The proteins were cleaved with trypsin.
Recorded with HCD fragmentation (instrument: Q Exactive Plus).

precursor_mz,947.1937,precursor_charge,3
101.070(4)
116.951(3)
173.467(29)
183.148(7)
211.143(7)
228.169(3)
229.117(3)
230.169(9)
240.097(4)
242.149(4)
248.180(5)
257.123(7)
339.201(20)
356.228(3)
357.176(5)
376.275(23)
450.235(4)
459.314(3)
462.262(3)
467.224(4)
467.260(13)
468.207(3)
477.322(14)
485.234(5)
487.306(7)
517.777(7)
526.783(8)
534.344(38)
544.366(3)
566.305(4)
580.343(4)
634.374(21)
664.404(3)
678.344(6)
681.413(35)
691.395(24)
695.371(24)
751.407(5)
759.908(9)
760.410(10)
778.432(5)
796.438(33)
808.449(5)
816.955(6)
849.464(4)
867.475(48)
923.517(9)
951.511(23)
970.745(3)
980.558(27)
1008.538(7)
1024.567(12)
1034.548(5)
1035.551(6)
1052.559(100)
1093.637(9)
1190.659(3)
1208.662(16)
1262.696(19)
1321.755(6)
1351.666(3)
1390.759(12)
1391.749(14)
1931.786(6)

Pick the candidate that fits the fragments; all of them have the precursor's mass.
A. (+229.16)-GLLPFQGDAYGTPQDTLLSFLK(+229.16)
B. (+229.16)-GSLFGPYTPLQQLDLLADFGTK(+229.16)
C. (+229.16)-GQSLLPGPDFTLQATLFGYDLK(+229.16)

Which one? B, (+229.16)-GSLFGPYTPLQQLDLLADFGTK(+229.16). Matched b and y ion counts: 1 for A, 17 for B and 1 for C.

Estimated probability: 99%
Interpreted peaks:
mz,ion
376.28,y1
477.32,y2
534.34,y3
681.41,y4
796.44,y5
867.48,y6
980.56,y7
1093.64,y8
1208.66,y9
1321.76,y10
487.31,b3
634.37,b4
691.40,b5
951.51,b7
1052.56,b8
1262.70,b10
1390.76,b11
778.43,y5-H2O
849.46,y6-H2O
1190.66,y9-H2O
1034.55,b8-H2O
459.31,a3
923.52,a7
1024.57,a8
183.15,PL-CO internal
211.14,PL internal
229.12,LD internal
242.15,LQ internal
257.12,QQ internal
339.20,PLQ internal
357.18,QLD internal
467.26,PLQQ internal
485.23,QQLD internal
580.34,PLQQL internal
695.37,PLQQLD internal
101.07,immonium Q
230.17,cleaved tag
1035.55,b8-H2O isotope